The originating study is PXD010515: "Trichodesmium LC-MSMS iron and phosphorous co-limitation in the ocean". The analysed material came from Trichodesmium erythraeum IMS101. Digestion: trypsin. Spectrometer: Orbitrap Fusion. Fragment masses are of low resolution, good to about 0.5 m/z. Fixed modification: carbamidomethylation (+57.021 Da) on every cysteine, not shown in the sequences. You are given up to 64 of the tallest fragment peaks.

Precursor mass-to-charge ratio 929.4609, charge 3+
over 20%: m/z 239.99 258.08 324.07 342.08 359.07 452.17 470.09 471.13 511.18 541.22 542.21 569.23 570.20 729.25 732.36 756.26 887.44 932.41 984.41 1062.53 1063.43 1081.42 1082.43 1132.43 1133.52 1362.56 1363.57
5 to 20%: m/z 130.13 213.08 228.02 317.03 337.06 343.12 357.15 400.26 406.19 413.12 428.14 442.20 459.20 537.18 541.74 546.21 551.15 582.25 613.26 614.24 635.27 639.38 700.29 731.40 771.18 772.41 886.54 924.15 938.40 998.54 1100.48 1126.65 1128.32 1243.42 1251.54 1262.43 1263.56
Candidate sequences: {"(-17.03)-QTEQVMANLEAILTEANTNWSNVVK": "99%"}
Molecular formula: C120H192N32O42S
Calculated monoisotopic mass: 2785.3593 Da
Precursor mass error: +0.6 ppm
Bonds covered: 12 of 24
Taxon: Trichodesmium erythraeum
Peak identities:
b2 213.08
b3-H2O 324.07
b3 342.08
b4-H2O 452.17
y4 459.20
b4 470.09
b4 isotope 471.13
a5 541.22
y5 546.21
b5-H2O 551.15
b5 569.23
b5 isotope 570.20
b6 700.29
y6 732.36
b7 771.18
b9 998.54
y10 1132.43
y12 1362.56
y12 isotope 1363.57